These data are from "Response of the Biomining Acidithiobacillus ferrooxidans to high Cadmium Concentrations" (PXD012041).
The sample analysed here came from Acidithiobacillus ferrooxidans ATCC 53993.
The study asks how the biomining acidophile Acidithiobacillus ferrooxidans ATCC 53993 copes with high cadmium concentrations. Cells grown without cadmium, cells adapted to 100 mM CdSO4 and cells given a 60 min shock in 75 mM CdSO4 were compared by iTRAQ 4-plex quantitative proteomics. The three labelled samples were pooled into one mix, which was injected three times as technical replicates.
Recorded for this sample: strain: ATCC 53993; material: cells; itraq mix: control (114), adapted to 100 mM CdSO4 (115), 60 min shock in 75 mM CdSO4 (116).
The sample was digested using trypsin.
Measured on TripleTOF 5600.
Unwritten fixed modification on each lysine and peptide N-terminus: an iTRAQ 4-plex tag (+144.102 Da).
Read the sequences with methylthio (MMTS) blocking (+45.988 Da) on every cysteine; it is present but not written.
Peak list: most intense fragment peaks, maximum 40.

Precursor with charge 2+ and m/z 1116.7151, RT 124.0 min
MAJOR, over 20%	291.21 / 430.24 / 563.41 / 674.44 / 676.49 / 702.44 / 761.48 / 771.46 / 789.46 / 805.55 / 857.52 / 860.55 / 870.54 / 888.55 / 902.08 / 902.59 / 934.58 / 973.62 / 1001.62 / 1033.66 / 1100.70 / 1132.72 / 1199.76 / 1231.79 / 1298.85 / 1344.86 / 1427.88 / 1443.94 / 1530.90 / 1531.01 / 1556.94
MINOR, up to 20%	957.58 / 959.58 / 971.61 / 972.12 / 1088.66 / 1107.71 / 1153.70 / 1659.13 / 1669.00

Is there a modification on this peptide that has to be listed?
No, nothing to report.

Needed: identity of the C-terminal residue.
Lysine [K].

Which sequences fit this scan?
GIDKSVIVVVEELKK
Confidence in the match: high

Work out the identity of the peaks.
b7: 1001.62
y7: 1132.72
y9: 1344.86
b3: 430.24
b8: 1100.70
b5-H2O: 771.46
b6: 888.55
y8: 1231.79
y2: 563.41
b5: 789.46
y6: 1033.66
b9: 1199.76
y3: 676.49
b4: 702.44
b12: 1556.94
b6-H2O: 870.54
y4: 805.55
y5: 934.58
y12++: 902.08
y10: 1443.94
y1: 291.21
b10: 1298.85
a4: 674.44
b11: 1427.88
a5: 761.48
b14++: 971.61
prec-H2O++: 1107.71

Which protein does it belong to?
Chaperonin GroEL (groEL, B5EN19), residues 119 to 133.